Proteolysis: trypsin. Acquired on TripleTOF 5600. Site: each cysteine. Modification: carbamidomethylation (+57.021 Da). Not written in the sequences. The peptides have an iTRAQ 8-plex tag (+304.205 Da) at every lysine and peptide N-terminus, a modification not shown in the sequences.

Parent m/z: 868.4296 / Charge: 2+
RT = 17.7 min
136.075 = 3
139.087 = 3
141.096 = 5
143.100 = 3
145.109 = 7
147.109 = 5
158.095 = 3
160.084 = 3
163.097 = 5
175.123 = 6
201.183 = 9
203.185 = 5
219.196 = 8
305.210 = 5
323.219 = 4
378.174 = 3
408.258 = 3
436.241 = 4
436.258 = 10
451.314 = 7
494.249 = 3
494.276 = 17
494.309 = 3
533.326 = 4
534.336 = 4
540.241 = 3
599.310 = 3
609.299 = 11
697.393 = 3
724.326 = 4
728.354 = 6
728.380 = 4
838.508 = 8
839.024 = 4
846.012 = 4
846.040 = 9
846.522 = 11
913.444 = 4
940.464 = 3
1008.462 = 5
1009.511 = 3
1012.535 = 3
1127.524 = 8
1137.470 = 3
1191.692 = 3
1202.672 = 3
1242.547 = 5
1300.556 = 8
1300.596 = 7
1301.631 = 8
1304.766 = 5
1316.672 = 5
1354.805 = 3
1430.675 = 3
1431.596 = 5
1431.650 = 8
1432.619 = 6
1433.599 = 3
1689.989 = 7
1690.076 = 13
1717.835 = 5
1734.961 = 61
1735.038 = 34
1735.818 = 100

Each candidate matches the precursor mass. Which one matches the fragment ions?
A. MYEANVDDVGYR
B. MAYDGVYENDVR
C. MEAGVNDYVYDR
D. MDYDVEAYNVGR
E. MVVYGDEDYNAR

Best fit: A

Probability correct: 99%
Fragment assignments:
m/z 136.08: Imm-Y
m/z 158.10: y1-NH3
m/z 305.21: intact tag
m/z 378.17: y3-NH3
m/z 408.26: a1
m/z 436.26: b1
m/z 494.28: y4
m/z 599.31: b2
m/z 609.30: y5
m/z 724.33: y6
m/z 728.35: b3
m/z 913.44: b5
m/z 1008.46: y9
m/z 1127.52: b7
m/z 1242.55: b8
m/z 1300.60: y11
m/z 1735.82: prec